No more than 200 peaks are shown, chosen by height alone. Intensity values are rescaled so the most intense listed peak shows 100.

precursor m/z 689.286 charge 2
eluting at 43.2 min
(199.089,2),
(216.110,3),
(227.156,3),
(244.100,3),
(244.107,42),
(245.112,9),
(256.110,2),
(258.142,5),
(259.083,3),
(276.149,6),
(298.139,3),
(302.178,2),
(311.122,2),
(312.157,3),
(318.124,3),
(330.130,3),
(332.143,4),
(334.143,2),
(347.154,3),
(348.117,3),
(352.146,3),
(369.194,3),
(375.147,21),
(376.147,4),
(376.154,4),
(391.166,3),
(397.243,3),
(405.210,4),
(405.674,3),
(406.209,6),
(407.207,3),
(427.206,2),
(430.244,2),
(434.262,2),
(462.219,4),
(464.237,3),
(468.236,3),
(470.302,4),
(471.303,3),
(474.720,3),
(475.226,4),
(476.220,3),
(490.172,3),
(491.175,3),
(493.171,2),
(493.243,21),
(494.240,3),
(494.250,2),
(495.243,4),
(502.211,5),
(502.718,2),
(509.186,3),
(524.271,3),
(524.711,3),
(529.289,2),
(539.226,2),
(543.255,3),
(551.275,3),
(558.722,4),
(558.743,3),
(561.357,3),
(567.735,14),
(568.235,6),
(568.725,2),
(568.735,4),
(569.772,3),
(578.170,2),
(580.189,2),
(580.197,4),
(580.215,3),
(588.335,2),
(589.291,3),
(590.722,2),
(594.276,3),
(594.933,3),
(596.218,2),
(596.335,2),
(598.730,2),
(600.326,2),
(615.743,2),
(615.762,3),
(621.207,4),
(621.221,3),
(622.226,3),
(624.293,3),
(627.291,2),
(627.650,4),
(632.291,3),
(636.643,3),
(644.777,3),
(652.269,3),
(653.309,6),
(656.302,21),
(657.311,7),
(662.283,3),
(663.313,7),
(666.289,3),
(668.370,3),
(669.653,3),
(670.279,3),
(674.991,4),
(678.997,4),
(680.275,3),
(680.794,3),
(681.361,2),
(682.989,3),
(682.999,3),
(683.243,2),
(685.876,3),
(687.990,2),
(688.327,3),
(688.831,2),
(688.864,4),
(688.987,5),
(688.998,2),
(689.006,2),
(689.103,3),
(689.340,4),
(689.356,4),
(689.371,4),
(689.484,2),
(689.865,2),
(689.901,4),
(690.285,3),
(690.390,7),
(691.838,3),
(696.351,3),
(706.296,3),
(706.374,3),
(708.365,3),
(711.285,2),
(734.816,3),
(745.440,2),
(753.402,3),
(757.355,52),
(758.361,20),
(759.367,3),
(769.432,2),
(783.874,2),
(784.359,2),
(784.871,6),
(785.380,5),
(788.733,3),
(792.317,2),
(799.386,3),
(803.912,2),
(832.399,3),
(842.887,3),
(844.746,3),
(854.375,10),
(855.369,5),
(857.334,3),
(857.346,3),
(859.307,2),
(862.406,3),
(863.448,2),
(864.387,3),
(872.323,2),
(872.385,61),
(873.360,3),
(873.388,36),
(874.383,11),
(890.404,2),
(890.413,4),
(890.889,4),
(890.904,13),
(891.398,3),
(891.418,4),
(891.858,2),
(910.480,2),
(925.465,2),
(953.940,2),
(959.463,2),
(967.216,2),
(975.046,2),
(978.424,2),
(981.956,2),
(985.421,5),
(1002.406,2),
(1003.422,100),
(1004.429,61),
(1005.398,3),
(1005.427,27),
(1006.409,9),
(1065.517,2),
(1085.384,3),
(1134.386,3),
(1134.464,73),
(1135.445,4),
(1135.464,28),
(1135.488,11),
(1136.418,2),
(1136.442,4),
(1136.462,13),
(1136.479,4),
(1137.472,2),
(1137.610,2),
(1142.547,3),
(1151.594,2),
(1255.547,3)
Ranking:
1. GWMMDTYSMQK: 99%
PTMs: none; Chemical formula: C59H88N14O18S3; Calculated mass: 1376.5563 Da; Intensity explained: 57%; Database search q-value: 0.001; Protein: Glutamate dehydrogenase (NEF87_004432, A0ABY6HZ48); Protein positions: 155-165; Organism: Candidatus Lokiarchaeum; Neutral mass: 1376.557 Da
Peak identities: a2 216.110 | b2 244.107 | b2 iso1 245.112 | y2-NH3 258.142 | a3 347.154 | b3 375.147 | b3 iso1 376.147 | b3 iso1 376.154 | y3 406.209 | y4-H2O 475.226 | y4-NH3 476.220 | y4 493.243 | y4 iso1 494.250 | y8++ 502.211 | y9-H2O++ 558.722 | y9++ 567.735 | y9++ iso1 568.235 | y9++ iso2 568.735 | b5 621.221 | y10-NH3++ 652.269 | y5 656.302 | y5 iso1 657.311 | prec-H2O++ 680.275 | y6 757.355 | y6 iso1 758.361 | y6 iso2 759.367 | y7-H2O 854.375 | y7 872.385 | y7 iso1 873.388 | y7 iso2 874.383 | y8-H2O 985.421 | y8 1003.422 | y8 iso1 1004.429 | y8 iso2 1005.427 | b9-H2O 1085.384 | y9 1134.464 | y9 iso1 1135.464

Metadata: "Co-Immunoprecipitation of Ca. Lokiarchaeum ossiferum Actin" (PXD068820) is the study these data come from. The sample was sourced from Candidatus Lokiarchaeum ossiferum. Sample conditions: material: formaldehyde-crosslinked cell lysate; treatment: IgG beads (control); extract: immunoprecipitation, on-bead digest. Digestion enzyme: trypsin. MS/MS acquired on timsTOF HT.